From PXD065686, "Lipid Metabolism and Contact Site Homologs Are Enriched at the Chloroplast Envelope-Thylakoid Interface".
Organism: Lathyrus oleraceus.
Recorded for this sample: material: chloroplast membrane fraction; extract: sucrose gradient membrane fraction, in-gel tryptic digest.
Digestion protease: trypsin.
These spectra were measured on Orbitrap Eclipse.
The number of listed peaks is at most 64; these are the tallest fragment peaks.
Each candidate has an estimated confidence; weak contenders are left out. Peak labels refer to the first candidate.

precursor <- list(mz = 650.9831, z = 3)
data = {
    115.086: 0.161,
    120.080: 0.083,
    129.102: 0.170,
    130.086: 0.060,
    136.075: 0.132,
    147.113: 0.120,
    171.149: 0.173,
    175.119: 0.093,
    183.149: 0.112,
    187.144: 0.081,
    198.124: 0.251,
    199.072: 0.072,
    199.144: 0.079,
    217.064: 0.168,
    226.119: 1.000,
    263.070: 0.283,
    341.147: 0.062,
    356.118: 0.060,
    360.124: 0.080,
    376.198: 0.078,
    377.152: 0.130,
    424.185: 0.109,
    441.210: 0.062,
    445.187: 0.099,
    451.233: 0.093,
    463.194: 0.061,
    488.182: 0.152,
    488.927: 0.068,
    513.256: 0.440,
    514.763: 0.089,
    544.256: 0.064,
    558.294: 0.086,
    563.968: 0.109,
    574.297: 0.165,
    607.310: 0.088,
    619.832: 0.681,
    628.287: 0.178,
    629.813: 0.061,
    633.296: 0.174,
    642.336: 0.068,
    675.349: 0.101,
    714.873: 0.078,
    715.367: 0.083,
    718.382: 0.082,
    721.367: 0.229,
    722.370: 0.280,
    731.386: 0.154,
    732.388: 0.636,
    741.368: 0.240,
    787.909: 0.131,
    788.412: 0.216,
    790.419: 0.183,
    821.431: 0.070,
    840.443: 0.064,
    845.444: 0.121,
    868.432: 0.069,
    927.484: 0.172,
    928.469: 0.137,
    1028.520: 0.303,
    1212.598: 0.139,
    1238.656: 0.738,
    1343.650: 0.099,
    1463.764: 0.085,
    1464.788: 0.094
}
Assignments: 175.119 y1 +R; 376.198 y4 +GGS; 513.256 y5 +H; 628.287 y6 +D; 741.368 y7 +I; 840.443 y8 +V; 1028.520 y10 +TS; 514.763 y10 2+; 1238.656 y12 +PL; 619.832 y12 2+; 1463.764 y14 +PQ; 732.388 y14 2+; 263.070 b2 +M[Oxidation]D; 360.124 b3 +P; 488.182 b4 +Q; 675.349 y13-NH3 2+; 787.909 y15-NH3 2+; 199.072 b2-CH4SO; 424.185 b4-CH4SO; 198.124 PQ-CO internal; 226.119 PQ internal; 341.147 DPQ internal; 451.233 PQPQ internal; 788.412 y15-NH3 2+ 13C
Top candidate: M[Oxidation]DPQPQPLTSVIDHGGSR
Posterior probability: 99%
Lower-ranked matches: none
Mods: oxidation on M1 | Molecular formula: C81H131N25O29S | Theoretical neutral mass: 1949.9265 Da | Precursor error: +0.5 ppm | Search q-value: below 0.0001 | Protein match: AMP-activated protein kinase glycogen-binding domain-containing protein (KIW84_062022, A0A9D4W5Z8) | Residues: 552-569 | Taxon: Pisum sativum | Order not fixed by the main ion series: M1-D2, P5-Q6, P7-L8, T9-S10, G15-S17